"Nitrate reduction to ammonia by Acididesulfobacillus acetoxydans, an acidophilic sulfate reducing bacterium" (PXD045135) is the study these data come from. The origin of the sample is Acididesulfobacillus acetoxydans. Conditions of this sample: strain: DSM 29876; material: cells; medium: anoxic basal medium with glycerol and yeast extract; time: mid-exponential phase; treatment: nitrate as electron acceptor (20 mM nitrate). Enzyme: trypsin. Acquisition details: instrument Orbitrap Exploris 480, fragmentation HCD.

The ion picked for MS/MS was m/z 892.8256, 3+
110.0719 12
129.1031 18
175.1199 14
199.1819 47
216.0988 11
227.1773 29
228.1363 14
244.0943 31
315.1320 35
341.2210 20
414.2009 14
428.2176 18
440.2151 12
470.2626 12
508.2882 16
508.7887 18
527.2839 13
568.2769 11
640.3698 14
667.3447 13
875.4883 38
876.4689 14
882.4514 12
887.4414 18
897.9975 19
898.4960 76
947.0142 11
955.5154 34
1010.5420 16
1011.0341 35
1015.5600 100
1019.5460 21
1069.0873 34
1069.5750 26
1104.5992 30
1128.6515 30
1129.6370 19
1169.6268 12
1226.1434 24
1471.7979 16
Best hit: LLNEAVQNPNLDQVIPTYHKIEK
Probability: 90%
Modified residues: none; Molecular formula: C120H194N32O37; Matched intensity: 47%; Cleavages seen: 7 of 22; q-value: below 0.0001
Explained peaks: 1015.5600 y8, 508.2882 y8++, 1128.6515 y9, 897.9975 y15++, 227.1773 b2, 341.2210 b3, 470.2626 b4, 640.3698 b6, 129.1031 y1-H2O, 1010.5420 y17-NH3++, 199.1819 a2, 315.1320 internal NEA, 414.2009 internal NEAV, 428.2176 internal LNEA, 440.2151 internal PNLD, 568.2769 internal PNLDQ, 667.3447 internal PNLDQV, 110.0719 imm. H, 508.7887 y8++ 13C